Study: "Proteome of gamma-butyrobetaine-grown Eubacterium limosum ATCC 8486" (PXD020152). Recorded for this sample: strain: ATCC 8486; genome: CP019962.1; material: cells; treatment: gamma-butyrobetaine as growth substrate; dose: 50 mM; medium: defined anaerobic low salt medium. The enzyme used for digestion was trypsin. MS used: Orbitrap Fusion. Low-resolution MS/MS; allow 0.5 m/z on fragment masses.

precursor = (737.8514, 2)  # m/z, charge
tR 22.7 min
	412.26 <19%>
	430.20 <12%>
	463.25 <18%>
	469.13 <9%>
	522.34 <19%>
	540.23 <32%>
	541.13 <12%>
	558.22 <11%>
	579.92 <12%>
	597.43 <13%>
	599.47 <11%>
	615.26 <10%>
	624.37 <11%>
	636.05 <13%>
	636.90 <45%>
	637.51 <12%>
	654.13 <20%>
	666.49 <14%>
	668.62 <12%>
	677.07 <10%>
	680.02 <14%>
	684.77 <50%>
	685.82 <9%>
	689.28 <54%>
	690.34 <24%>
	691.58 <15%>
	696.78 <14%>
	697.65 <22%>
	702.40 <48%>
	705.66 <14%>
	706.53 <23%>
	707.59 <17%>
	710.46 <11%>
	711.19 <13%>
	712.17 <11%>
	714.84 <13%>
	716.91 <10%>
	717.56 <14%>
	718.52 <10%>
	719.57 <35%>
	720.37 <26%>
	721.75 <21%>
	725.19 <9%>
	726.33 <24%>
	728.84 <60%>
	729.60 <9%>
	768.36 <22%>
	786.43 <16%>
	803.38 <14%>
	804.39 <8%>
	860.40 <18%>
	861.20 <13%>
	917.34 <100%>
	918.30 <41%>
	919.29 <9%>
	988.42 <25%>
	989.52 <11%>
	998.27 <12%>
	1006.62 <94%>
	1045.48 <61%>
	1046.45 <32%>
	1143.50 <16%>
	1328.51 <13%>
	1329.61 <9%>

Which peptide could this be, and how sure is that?
TTGGLGAGGNPEMGQK [0.99]

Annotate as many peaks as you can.
463.25 → y4+
689.28 → y6+
803.38 → y7+
860.40 → y8+
917.34 → y9+
988.42 → y10+
1045.48 → y11+
579.92 → y12++
636.90 → y14++
430.20 → b5+
558.22 → b7+
615.26 → b8+
786.43 → b10+
1143.50 → b13+
1328.51 → b15+
412.26 → b5-H2O+
540.23 → b7-H2O+
768.36 → b10-H2O+
728.84 → prec-H2O++
541.13 → b7-H2O+ isotope
690.34 → y6+ isotope
804.39 → y7+ isotope
918.30 → y9+ isotope
989.52 → y10+ isotope
1046.45 → y11+ isotope
1329.61 → b15+ isotope

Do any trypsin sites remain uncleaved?
No site was missed.

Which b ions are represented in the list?
b5, b7, b8, b10, b13 and b15.

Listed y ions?
y4, y6, y7, y8, y9, y10, y11, y12 and y14.

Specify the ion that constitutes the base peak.
m/z 917.34 is labelled y9+, which refers to the last 9 residues (GGNPEMGQK), charge 1+.